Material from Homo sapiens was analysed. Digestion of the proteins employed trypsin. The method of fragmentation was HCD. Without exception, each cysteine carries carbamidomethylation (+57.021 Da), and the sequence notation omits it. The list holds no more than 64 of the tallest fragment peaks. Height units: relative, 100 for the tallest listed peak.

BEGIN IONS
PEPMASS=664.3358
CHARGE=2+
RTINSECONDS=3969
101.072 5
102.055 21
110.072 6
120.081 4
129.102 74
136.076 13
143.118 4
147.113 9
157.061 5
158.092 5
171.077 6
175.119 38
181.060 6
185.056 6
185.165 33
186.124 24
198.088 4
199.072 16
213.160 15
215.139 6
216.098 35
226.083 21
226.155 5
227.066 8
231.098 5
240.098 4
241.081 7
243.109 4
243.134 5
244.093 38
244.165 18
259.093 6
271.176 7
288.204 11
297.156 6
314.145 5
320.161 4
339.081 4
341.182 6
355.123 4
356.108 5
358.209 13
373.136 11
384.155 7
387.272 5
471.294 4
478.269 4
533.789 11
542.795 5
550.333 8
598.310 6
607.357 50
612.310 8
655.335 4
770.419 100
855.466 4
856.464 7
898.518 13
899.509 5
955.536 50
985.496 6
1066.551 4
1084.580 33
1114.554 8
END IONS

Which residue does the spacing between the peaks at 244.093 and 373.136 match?
Difference 129.043, in line with glutamate (E) (residue mass 129.043).

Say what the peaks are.
175.12: y1 +R, 288.20: y2 +L, 387.27: y3 +V, 550.33: y4 +Y, 607.36: y5 +G, 770.42: y6 +Y, 898.52: y7 +K, 955.54: y8 +G, 478.27: y8^2, 1084.58: y9 +E, 542.80: y9^2, 244.09: b2 +NE, 373.14: b3 +E, 158.09: y1-NH3, 271.18: y2-NH3, 533.79: y9-H2O^2, 598.31: y10-H2O^2, 226.08: b2-H2O, 227.07: b2-NH3, 355.12: b3-H2O, 356.11: b3-NH3, 216.10: a2, 655.34: p-H2O^2, 185.17: int(VL-CO), 186.12: int(GK), 213.16: int(VL), 231.10: int(EE-CO), 241.08: int(EE-H2O), 259.09: int(EE), 320.16: int(GYV), 384.16: int(YGY), 102.06: immonium E, 136.08: immonium Y

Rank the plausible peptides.
* NEEGKYGYVLR (0.99)

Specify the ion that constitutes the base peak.
m/z 770.419 is due to y6, that is, the last 6 residues (YGYVLR), charge 1+.

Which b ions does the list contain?
b2 and b3.